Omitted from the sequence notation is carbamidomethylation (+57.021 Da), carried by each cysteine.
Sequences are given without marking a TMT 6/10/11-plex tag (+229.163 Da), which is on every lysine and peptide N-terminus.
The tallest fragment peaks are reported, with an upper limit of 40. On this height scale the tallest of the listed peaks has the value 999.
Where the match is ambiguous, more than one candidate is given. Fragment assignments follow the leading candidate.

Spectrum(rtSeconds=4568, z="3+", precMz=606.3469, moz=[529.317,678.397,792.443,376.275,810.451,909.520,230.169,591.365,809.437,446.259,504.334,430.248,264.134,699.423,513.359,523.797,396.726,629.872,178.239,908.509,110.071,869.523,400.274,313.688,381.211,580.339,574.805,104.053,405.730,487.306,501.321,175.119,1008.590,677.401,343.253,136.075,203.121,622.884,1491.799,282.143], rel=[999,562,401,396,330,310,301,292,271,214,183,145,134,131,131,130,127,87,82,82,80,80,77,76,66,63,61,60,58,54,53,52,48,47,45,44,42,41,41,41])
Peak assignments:
y1 +K: 376.28
y2 +Q: 504.33
y3 +S: 591.37
y4 +S: 678.40
y5 +M: 809.44
y6 +V: 908.51
b2 +EA: 430.25
b3 +V: 529.32
b6 +PPS: 810.45
b7 +V: 909.52
b8 +V: 1008.59
y2-NH3: 487.31
b6-H2O: 792.44
a3: 501.32
internal PPS-H2O: 264.13
internal PPS: 282.14
internal VPPS: 381.21
Imm-M: 104.05
whole tag: 230.17
Possible sequences:
- EAVPPSVVMSSQK (confidence 99%)
Modified residues: only the fixed ones; Matched intensity: 73%; Cleavages seen: 9 of 12; Precursor neutral mass: 1816.019 Da

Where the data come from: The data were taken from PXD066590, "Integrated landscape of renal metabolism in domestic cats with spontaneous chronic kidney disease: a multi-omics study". In terms of species, the sample is from Felis catus. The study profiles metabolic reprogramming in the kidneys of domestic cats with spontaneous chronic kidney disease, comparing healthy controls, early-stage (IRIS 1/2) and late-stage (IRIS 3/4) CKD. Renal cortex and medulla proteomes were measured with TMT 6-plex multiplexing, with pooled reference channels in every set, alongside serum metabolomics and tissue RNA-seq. Sample conditions: material: kidney cortex. Peptides were generated by digestion with trypsin. The instrument used was Orbitrap Fusion Lumos.